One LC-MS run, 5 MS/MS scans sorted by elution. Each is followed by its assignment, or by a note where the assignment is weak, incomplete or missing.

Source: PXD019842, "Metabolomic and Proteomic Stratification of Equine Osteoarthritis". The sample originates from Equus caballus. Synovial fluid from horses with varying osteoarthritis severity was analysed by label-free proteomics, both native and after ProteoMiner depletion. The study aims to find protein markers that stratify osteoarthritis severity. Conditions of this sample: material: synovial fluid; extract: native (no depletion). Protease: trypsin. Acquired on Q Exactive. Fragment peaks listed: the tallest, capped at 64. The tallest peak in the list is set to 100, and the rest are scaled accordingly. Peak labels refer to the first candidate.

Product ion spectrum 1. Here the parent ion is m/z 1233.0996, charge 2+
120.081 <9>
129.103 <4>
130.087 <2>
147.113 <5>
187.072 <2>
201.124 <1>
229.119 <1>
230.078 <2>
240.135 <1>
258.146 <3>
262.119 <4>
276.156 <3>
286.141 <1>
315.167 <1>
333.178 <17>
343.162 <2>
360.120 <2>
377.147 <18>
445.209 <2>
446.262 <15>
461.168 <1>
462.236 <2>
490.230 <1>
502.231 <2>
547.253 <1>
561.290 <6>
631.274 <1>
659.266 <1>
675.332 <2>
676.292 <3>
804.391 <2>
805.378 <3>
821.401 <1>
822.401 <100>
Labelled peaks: y1 147.113, y2 276.156, y4 446.262, y5 561.290, y1-H2O 129.103, y1-NH3 130.087, y2-H2O 258.146
Candidate: EHITTLC[+57.0215]PSVRRMEGHDGIEK (confidence 30%)

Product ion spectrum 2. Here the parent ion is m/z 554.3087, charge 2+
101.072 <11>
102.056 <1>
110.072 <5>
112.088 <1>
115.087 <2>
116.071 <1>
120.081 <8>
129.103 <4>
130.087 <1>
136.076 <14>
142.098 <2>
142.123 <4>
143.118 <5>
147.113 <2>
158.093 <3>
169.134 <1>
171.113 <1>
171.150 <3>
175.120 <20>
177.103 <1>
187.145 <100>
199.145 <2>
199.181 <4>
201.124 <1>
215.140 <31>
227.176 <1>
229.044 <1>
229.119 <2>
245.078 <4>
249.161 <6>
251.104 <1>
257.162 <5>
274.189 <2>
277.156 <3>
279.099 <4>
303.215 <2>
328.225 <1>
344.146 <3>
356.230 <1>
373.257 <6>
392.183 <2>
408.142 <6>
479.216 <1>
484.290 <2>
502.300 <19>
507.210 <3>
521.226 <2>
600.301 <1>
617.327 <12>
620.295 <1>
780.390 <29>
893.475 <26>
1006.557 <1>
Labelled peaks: y1 147.113, y4 502.300, y6 780.390, y7 893.475, y8 1006.557, b2 215.140, b3 328.225, y1-H2O 129.103, y1-NH3 130.087, y2-H2O 257.162, y4-H2O 484.290, a2 187.145, internal LL-CO 199.181, internal LD-CO 201.124, internal LL 227.176, internal LD 229.119, internal DY-CO 251.104, internal DY 279.099, internal LDY 392.183, immonium Q 101.072, immonium Y 136.076
Candidate: TLLDYNIQK (confidence 45%); else TLLYDNIQK (confidence 25%)

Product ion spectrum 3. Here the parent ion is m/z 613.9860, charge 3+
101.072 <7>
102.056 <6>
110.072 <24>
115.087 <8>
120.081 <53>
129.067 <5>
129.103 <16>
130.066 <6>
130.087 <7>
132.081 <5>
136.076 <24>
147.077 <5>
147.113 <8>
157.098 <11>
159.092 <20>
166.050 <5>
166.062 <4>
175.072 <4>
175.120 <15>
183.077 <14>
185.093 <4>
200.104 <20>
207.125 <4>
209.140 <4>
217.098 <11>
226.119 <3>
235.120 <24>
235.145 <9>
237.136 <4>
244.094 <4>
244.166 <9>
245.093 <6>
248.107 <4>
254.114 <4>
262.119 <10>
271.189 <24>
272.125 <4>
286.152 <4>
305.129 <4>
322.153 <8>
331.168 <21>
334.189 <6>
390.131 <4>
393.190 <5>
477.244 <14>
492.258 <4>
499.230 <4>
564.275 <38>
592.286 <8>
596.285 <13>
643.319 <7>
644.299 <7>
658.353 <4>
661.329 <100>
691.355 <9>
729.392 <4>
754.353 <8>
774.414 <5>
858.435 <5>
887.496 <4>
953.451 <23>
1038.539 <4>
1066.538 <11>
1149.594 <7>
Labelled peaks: y1 175.120, y4 477.244, y5 564.275, y6 661.329, y6(2+) 331.168, y7 774.414, y8 887.496, y10 1149.594, b2 200.104, b6 592.286, b7 691.355, b9 953.451, b10 1066.538, y2-NH3 286.152, y6-H2O 643.319, y6-NH3 644.299, b2-NH3 183.077, b3-NH3 254.114, a10 1038.539, internal SS-CO 147.077, internal SP-CO 157.098, internal SS 175.072, internal SP 185.093, internal PH-CO 207.125, internal HV-CO 209.140, internal PH 235.120, internal HV 237.136, internal PSS 272.125, internal SPH 322.153, internal PHV 334.189, internal ASPH 393.190, internal HVFD 499.230, internal PHVFD 596.285, immonium Q 101.072, immonium H 110.072, immonium F 120.081
Candidate: AQASPHVFDLLPSSSQR (confidence 99%)
Mods: none; Elemental formula: C80H126N24O26; Calculated monoisotopic mass: 1838.9275 Da; Precursor mass error: +4.7 ppm; Backbone bonds with an ion: 9 of 16; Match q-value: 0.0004; Protein: Thrombospondin-4 (THBS4, F7E0P3); Organism: Equus caballus

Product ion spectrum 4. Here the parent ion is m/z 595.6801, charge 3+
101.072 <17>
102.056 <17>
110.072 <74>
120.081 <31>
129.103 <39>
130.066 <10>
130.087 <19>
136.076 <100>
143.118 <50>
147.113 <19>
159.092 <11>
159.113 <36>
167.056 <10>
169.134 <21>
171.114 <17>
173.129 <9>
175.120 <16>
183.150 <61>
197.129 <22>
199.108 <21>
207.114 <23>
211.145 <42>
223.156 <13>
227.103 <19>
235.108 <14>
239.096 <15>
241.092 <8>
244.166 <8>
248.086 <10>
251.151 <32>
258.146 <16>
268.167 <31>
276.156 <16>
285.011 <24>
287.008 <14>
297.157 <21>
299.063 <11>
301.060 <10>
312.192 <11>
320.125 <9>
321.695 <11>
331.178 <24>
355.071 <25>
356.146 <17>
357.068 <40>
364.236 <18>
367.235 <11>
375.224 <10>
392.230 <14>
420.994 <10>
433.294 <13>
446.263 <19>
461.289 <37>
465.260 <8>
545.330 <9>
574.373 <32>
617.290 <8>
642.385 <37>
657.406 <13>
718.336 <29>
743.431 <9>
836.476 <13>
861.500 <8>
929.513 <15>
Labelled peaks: y1 147.113, y2 276.156, y3 375.224, y4 446.263, y5 545.330, y6 642.385, y6(2+) 321.695, y7 743.431, b2 211.145, b4 461.289, b5 574.373, b8 929.513, b8(2+) 465.260, y1-H2O 129.103, y1-NH3 130.087, y2-H2O 258.146, a2 183.150, a4 433.294, internal PVA 268.167, internal LTP 312.192, internal PEE 356.146, internal ILH 364.236, internal PVAV 367.235, immonium E 102.056, immonium H 110.072
Candidate: PILHIPEELTPVAVEK (confidence 99%)
Mods: none; Elemental formula: C83H137N19O24; Calculated monoisotopic mass: 1784.0084 Da; Precursor mass error: +5.6 ppm; Backbone bonds with an ion: 11 of 15; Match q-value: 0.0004; Protein: Carboxylic ester hydrolase (LOC100050685, A0A9L0SFT5); Organism: Equus caballus

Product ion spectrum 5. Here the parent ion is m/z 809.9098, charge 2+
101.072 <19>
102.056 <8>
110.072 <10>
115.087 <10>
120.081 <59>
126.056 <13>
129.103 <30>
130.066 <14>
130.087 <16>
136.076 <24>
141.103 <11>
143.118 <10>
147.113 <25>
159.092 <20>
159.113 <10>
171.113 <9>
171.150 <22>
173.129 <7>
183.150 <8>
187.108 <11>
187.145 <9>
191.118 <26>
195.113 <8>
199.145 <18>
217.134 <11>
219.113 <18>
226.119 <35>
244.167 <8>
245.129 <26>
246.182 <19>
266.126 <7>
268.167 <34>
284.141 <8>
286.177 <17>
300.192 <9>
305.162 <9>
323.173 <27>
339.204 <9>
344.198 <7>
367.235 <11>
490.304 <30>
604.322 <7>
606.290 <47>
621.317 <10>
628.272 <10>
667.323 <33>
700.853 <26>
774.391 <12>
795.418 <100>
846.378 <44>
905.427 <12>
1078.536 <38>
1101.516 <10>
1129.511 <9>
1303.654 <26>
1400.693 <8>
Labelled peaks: y1 147.113, y2 246.182, y4 490.304, y9 1078.536, y11 1303.654, y12 1400.693, y12(2+) 700.853, b2 219.113, b8 846.378, b10 1129.511, y1-H2O 129.103, y1-NH3 130.087, a2 191.118, a10 1101.516, internal PPQ 323.173, internal PFV 344.198, internal PPQPAD[+21.9819] 628.272, immonium Q 101.072, immonium F 120.081, immonium W 159.092
Candidate: FAPPQPADPWPFVK plus a sodium ion in place of a proton (+21.982 Da), site not determined (confidence 90%)